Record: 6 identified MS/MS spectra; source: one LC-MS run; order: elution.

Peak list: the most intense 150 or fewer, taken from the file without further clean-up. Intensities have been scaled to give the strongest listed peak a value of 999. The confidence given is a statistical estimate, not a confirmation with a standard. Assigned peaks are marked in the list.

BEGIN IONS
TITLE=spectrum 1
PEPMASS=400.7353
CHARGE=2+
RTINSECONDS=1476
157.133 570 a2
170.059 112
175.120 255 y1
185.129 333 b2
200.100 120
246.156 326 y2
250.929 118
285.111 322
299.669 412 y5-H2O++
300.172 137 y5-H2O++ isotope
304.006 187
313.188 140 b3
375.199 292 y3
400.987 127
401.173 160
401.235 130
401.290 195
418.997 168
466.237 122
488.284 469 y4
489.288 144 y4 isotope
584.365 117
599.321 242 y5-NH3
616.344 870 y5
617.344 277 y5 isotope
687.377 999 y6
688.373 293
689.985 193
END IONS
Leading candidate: IAQIEAR (99%)
Modifications: none
Elemental formula: C34H61N11O11
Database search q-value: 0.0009
Order not shown by the fragments: none

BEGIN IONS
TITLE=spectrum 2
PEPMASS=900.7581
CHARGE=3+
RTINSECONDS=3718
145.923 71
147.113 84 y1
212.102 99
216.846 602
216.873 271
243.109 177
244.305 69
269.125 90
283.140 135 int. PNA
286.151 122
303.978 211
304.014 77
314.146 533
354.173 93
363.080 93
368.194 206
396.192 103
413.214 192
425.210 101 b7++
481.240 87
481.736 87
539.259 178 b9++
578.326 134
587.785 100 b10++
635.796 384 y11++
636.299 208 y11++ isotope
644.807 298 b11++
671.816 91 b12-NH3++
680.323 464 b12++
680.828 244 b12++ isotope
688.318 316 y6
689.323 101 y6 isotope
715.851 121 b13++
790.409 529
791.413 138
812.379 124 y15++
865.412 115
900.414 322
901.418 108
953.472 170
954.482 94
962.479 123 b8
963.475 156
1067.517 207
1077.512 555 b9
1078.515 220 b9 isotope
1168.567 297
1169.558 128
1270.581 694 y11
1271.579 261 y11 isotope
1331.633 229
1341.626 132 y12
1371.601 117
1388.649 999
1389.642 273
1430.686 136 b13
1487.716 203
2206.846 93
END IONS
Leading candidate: HLQHADFLDPNAAPEDQLPAEEDK (90%)
Modifications: none
Elemental formula: C117H174N32O42
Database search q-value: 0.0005
Order not shown by the fragments: H1-F7, P14-L18, P19-D23
Probably mixed in: GANAVGYTNYPDNAVFK/2 at m/z 900.93, with b3 243.109, b4 314.146, b5 413.214, y5 578.326, y7 790.409, y8 953.472, y9 1067.517, y10 1168.567, y11 1331.633, y12 1388.649, y13 1487.716

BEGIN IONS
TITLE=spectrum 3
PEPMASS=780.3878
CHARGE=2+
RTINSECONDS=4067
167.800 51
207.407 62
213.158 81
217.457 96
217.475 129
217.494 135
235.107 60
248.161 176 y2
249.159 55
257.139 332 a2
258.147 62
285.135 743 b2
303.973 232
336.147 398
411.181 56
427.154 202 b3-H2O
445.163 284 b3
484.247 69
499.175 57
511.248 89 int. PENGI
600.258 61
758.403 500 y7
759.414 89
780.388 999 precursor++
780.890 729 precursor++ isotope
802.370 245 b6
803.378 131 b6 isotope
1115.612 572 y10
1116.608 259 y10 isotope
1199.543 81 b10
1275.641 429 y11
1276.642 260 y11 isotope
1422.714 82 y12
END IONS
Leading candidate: HFC[Carbamidomethyl]PFLPENGITK (99%)
Modifications: carbamidomethylation on C3
Elemental formula: C72H106N18O19S
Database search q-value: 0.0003
Order not shown by the fragments: P4-L6, P7-G10, T12-K13

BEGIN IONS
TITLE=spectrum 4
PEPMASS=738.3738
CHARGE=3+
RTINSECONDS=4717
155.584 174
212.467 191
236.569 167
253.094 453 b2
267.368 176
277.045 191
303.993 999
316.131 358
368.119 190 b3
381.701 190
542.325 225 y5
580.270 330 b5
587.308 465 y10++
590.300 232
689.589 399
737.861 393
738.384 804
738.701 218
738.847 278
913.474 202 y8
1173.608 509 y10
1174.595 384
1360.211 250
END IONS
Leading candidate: DHDIVISM[Oxidation]LPYSFHPQVAK (90%)
Modifications: oxidation on M8
Elemental formula: C101H153N25O29S
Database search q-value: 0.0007
Order not shown by the fragments: D1-H2, I4-V5, I6-L9, P10-Y11, S12-H14, P15-K19

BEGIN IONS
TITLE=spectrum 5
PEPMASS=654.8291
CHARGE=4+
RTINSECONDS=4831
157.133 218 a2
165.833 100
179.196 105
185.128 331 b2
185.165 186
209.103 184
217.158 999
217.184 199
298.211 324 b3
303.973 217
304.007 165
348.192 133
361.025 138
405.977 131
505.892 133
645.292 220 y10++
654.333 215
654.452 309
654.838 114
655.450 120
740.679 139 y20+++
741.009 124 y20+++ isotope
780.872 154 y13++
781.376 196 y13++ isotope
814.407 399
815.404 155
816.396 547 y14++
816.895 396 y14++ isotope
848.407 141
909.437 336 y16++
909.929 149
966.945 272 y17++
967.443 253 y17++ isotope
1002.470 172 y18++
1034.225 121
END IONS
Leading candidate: LALVTDADSVASALHSETPDRYER (90%)
Modifications: none
Elemental formula: C111H178N32O41
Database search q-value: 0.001
Order not shown by the fragments: L1-A2, T5-D6, S9-V10, S12-L14, H15-R24

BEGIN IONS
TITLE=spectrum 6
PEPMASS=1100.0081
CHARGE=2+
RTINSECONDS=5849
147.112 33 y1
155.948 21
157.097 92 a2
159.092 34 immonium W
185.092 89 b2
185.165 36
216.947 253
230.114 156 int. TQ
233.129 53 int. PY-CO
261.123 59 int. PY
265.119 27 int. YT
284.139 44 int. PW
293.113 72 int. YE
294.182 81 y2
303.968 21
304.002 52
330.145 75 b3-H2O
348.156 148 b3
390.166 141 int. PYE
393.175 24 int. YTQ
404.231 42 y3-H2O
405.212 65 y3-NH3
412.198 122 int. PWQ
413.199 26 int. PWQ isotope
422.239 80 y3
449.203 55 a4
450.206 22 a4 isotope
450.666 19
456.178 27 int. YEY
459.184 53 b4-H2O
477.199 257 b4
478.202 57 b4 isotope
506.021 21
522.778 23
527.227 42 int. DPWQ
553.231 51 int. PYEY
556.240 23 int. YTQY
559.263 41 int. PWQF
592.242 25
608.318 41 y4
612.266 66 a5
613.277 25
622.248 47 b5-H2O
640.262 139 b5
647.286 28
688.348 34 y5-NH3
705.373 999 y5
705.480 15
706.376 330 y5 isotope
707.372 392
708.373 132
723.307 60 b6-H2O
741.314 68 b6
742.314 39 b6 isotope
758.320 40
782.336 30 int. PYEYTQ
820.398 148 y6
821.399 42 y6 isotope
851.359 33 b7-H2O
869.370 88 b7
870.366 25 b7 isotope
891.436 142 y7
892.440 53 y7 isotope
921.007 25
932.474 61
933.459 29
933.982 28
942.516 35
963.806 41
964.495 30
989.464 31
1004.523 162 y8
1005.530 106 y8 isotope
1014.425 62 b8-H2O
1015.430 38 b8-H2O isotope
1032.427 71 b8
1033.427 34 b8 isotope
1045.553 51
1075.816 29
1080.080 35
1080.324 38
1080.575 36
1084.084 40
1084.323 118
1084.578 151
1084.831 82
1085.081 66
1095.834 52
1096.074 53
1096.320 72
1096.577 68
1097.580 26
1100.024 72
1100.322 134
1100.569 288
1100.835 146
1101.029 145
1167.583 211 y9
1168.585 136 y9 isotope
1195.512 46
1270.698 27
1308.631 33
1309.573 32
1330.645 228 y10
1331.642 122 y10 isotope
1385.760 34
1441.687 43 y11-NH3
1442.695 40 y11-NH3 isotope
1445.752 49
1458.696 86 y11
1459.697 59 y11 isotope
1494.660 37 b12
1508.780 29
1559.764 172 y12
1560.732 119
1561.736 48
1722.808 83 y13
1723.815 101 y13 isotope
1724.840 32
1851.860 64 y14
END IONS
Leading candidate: SPYEYTQYYLADPWQFK (99%)
Modifications: none
Elemental formula: C107H139N21O30
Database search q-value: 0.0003
Order not shown by the fragments: S1-P2

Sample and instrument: The sample was sourced from Danio rerio. Experimental condition: material: photoreceptor outer segments (retina); genotype: wild type sibling; time: adult, 5 months; extract: sucrose gradient enriched outer segments. Proteins were proteolysed with trypsin. Recorded with HCD fragmentation (instrument: Q Exactive HF).